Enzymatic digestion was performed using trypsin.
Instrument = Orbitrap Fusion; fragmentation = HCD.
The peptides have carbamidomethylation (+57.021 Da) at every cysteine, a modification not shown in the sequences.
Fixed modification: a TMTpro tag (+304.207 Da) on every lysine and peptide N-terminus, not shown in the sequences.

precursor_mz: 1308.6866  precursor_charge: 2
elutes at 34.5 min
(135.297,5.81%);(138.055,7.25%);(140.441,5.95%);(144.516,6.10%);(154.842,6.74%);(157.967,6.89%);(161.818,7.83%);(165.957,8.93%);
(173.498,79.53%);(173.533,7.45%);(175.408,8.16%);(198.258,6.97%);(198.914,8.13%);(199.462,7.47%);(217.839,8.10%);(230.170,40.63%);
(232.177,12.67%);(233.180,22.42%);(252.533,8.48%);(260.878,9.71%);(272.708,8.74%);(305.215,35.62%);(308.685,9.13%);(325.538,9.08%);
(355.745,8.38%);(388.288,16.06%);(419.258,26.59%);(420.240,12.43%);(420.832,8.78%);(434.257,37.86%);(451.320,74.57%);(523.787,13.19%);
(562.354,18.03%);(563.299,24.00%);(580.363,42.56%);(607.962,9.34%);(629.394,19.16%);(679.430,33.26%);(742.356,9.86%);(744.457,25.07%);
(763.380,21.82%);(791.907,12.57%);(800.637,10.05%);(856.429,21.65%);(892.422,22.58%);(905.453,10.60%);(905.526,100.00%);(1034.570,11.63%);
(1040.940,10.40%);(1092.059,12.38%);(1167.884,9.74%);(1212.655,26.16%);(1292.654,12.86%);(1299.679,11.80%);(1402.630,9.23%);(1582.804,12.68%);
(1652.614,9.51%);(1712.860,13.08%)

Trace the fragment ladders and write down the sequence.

The neutral mass of the precursor (m/z 1308.6866, 2+) is 2615.359 Da.

Beginning at water plus a proton (19.018), read the y ions from the C-terminus:
y1 451.320: +432.302 = K(+304.21)
y2 580.363: +129.043 = E
y3 679.430: +99.067 = V
y5 905.526: +226.096 = a gap, perhaps E + P
y6 1034.570: +129.044 = E
y8 1292.654: +258.084 = perhaps E + E
Last y ion to MH+: 1323.71 = a gap (residues unknown)

b series, N-terminal residue first, counted from a proton (1.007):
b1 434.257: +433.250 = E with the terminal +304.21
b2 563.299: +129.042 = E
b4 763.380: +200.081 = a gap, perhaps A + E
b5 892.422: +129.042 = E
b? 1582.804: +690.382 = a gap (residues unknown)

Given the precursor mass, the b ion at 892.422 and the y ion at 1292.654 break bonds that are 432.30 apart: K(+304.21)

Combined: EE<200.081>EK<258.084>E<226.096>VEK. These steps give only the mass of each gap.

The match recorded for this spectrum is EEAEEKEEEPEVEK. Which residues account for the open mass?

200.081 Da is AE, whose residues add up to 200.080.
258.084 Da is EE, whose residues add up to 258.085.
226.096 Da is PE, whose residues add up to 226.095.
Its calculated mass is 2615.364 Da, and the precursor gives 2615.359.

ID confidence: 0.99
Assignments: {"intact tag": 305.215, "b1": 434.257, "y1": 451.320, "y2-H2O": 562.354, "b2": 563.299, "y2": 580.363, "y3": 679.430, "b4": 763.380, "b8^2+": 791.907, "b9^2+": 856.429, "b5": 892.422, "y5": 905.526, "y6": 1034.570, "y13^2+": 1092.059, "y8": 1292.654, "parent-H2O^2+": 1299.679, "b8": 1582.804}